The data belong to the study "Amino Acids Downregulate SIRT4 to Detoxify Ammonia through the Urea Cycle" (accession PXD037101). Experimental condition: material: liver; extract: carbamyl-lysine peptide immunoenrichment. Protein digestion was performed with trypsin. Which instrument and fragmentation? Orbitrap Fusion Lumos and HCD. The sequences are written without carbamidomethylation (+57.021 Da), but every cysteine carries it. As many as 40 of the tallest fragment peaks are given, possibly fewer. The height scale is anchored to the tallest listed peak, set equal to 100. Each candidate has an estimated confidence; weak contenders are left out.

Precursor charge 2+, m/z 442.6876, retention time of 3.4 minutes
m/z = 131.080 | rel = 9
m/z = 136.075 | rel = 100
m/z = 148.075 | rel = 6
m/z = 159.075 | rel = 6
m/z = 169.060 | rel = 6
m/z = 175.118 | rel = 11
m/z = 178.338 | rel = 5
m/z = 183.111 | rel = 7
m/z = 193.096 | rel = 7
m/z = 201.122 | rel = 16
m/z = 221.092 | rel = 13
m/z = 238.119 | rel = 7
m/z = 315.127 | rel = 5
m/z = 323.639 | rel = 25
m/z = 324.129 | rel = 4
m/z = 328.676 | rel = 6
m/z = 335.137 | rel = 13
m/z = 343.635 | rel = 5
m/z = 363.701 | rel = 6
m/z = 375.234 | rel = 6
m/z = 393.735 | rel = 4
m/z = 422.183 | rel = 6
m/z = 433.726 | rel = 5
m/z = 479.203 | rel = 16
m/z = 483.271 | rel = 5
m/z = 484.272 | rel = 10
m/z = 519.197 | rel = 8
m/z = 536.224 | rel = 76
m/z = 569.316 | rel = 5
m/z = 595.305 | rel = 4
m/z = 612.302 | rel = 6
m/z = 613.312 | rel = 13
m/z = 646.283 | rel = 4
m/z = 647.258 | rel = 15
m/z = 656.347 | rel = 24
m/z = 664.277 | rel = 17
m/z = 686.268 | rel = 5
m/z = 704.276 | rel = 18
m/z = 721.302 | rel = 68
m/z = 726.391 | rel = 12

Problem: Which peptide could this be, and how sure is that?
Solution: YGQGGSCR (firm)

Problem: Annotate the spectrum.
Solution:
  136.075 immonium Y
  536.224 y(5)
  721.302 y(7)
  323.639 y(6)-H2O++
  704.276 y(7)-NH3
  664.277 y(6)
  479.203 y(4)
  647.258 y(6)-NH3
  221.092 b(2)
  175.118 y(1)
  519.197 y(5)-NH3
  193.096 a(2)
  422.183 y(3)
  324.129 y(6)-NH3++

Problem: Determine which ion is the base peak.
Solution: The ion immonium Y accounts for m/z 136.075: the immonium ion of tyrosine.

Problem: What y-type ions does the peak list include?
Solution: y1, y3, y4, y5, y6 and y7.

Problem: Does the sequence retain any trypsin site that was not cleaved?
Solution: Zero.

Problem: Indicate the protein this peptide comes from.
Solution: Secernin-2 (Scrn2, Q8VCA8), residues 142 to 149.